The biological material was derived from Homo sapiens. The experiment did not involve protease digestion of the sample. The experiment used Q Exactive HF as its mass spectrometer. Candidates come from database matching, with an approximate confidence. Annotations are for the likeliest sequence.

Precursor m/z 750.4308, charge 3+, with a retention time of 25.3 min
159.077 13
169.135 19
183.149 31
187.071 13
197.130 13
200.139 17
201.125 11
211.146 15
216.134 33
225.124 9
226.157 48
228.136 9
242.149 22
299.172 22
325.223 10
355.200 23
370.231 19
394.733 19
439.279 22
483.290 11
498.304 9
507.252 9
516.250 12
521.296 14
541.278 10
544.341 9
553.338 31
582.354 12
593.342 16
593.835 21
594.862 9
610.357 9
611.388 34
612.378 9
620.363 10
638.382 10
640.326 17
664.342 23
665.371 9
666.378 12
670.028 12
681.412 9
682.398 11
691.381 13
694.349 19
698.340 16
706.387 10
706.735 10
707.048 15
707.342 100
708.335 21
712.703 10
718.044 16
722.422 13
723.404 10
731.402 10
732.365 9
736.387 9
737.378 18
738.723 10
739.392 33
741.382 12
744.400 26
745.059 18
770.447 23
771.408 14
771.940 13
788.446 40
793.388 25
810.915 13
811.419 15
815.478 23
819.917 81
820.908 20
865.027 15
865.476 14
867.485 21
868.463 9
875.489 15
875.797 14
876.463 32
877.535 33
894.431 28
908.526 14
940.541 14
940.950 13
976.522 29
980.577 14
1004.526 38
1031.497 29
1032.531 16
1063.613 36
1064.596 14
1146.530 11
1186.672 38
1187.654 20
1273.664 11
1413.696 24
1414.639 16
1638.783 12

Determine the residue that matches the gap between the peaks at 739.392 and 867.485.
Difference 128.093, in line with lysine (K) (residue mass 128.095).

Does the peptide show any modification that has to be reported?
No, there is none to report.

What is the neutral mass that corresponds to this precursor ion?
2248.271 Da, calculated as (m/z − 1.00728) × 3.

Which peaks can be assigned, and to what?
mz,ion
521.296,y5
620.363,y6
788.446,y8
394.733,y8^2
875.489,y9
976.522,y10
1186.672,y12
593.835,y12^2
187.071,b2
640.326,b6
739.392,b7
867.485,b8
1063.613,b10
815.478,b16^2
908.526,b18^2
770.447,y8-H2O
722.422,b14-H2O^2
159.077,a2
325.223,internal VKP
483.290,internal PAVSK
553.338,internal PKEVV

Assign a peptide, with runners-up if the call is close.
GEPKEVVKPVPITSPAVSKVTS (prob. 0.99)

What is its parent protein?
PDZ and LIM domain protein 5 (PDLIM5, Q96HC4), residues 98 to 119.

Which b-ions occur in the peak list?
b2, b6, b7, b8, b10, b16 and b18.